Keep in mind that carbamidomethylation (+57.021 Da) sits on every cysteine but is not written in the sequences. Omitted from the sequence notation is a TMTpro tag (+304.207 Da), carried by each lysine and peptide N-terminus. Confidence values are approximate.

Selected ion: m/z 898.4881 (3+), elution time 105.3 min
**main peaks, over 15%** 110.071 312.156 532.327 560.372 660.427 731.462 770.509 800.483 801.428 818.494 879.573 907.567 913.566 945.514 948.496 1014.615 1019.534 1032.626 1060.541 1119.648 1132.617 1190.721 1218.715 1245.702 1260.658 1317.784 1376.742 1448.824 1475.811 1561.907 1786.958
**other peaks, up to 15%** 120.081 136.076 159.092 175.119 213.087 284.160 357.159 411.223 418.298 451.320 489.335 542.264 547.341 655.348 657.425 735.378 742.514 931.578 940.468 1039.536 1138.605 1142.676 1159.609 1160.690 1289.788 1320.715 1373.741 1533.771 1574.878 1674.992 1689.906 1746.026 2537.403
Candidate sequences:
#1 ELLASLTQCLTVDPLSTSVWR (firm)
Formula: C113[13C]7H198N28[15N]2O37S
Calculated mass: 2692.4430 Da
Intensity explained: 30%
Backbone bonds with an ion: 14 of 20
From protein: Transmembrane protein 214 (Tmem214, A1L1L2)
Taxon: Rattus norvegicus
Neutral mass: 2692.442 Da
Annotated peaks: y1 = 175.119, y6 = 735.378, y8 = 945.514, y9 = 1060.541, y10 = 1159.609, y11 = 1260.658, y12 = 1373.741, y13 = 1533.771, b2 = 547.341, b3 = 660.427, b4 = 731.462, b5 = 818.494, b6 = 931.578, b7 = 1032.626, b8 = 1160.690, b9 = 1320.715, b5-H2O = 800.483, b6-H2O = 913.566, b7-H2O = 1014.615, b8-H2O = 1142.676, int(VDP) = 312.156, imm(W) = 159.092
Likely co-fragmented peptide: LAAPIHPDVVMLIAFPGDILMR, 3+, precursor 898.51. Ions: b2 = 489.335, y4 = 532.327, b3 = 560.372, b4 = 657.425, b5 = 770.509, y7 = 801.428, b6 = 907.567, y8 = 948.496, y9 = 1019.534, b8 = 1119.648, y10 = 1132.617, b9 = 1218.715, y11 = 1245.702, b10 = 1317.784, y12 = 1376.742, b11 = 1448.824, y13 = 1475.811, b12 = 1561.907, y14 = 1574.878, b13 = 1674.992, y15 = 1689.906, b14 = 1746.026, y16 = 1786.958

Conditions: Sample species: Rattus norvegicus. Digested with trypsin. The data come from Q Exactive HF.